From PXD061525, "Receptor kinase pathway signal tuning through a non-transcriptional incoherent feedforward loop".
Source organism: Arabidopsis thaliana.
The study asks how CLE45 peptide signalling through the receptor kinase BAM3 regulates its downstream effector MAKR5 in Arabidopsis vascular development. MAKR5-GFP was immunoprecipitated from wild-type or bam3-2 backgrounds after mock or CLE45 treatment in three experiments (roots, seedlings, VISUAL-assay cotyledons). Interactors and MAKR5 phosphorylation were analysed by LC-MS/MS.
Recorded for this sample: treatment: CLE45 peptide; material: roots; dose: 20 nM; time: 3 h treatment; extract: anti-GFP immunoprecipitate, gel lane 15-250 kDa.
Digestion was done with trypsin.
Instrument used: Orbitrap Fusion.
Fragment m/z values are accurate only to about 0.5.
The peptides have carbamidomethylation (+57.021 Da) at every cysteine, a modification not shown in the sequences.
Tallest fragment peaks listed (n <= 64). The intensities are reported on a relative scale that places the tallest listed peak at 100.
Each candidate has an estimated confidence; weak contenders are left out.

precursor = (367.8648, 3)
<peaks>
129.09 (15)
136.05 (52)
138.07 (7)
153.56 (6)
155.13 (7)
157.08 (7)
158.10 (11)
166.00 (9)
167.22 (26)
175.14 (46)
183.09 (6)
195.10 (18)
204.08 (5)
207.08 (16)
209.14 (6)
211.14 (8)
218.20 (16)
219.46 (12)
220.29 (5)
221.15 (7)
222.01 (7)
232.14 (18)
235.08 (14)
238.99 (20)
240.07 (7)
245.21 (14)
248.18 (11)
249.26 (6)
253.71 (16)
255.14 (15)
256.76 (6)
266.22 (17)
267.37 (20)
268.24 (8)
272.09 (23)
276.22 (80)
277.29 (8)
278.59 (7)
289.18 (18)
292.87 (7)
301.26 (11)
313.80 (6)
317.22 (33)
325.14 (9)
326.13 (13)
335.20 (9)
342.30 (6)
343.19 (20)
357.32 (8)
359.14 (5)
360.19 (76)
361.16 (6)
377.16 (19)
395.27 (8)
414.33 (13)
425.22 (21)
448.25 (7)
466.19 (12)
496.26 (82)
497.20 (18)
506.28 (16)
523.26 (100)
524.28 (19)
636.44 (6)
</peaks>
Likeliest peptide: HKEAIYANR
Reliability: secure
Competing matches: none
Molecular formula: C48H76N16O14
Monoisotopic mass: 1100.5727 Da
Bonds covered: 7 of 8
Measured neutral mass: 1100.573 Da
Stretches of unproven order: H1-K2
Peak identities: y4+ 523.26; y3+ 360.19; imm Y 136.05; y1+ 175.14; y3-NH3+ 343.19; b3-H2O+ 377.16; y4+ M+1 524.28; y2+ 289.18; b2+ 266.22; y4-NH3+ 506.28; b4+ 466.19; y1-NH3+ 158.10; b2-H2O+ or b6+++ 248.18; b3+ 395.27; y1-H2O+ 157.08; b4-H2O+ 448.25; y3+ M+1 361.16; y5+ 636.44